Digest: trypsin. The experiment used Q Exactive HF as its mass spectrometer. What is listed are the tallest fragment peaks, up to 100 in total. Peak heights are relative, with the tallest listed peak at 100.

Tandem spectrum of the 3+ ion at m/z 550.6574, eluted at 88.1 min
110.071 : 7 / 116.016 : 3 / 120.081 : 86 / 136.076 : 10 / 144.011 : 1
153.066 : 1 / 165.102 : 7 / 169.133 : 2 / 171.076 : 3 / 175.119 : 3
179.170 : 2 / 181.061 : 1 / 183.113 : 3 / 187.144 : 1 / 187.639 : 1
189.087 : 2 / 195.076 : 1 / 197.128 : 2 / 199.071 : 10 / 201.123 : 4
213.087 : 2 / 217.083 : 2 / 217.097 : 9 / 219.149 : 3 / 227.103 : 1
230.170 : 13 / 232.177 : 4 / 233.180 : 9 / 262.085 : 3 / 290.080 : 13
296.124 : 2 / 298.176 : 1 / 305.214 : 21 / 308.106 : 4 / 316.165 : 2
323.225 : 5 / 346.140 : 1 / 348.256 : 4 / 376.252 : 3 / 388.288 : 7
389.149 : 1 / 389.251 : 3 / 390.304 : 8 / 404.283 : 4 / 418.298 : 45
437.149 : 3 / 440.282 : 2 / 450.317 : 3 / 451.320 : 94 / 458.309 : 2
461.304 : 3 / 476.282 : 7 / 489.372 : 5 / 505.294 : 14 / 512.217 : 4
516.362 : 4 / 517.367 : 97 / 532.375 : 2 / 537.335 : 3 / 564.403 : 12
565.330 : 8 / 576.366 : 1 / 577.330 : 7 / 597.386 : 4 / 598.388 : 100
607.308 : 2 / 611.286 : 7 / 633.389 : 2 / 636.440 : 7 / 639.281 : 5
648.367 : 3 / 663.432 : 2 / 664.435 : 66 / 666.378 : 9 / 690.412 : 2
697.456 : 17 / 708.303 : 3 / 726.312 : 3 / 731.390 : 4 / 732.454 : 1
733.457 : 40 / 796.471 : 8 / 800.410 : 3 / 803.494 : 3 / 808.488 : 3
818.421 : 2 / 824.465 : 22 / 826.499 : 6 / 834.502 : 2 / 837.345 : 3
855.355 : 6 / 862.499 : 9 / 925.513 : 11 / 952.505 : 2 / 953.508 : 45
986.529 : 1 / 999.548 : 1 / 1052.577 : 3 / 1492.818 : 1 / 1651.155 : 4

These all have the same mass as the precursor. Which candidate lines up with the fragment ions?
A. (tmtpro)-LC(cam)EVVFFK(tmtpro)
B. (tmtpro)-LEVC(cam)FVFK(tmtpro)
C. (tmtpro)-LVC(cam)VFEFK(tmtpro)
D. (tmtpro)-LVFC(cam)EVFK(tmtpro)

Selected: D, (tmtpro)-LVFC(cam)EVFK(tmtpro).

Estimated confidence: confident, 99%
Peak assignments:
598.388 y2
517.367 b2
451.320 y1
120.081 imm F
664.435 b3
953.508 b5
418.298 b1
824.465 b4
305.214 intact tag
697.456 y3
290.080 int. C(cam)E
925.513 a5
390.304 a1
796.471 a4
636.440 a3
826.499 y4
489.372 a2
308.106 int. FC(cam)
1052.577 b6
437.149 int. FC(cam)E
262.085 int. C(cam)E-CO
808.488 y4-H2O
389.149 int. C(cam)EV
986.529 y5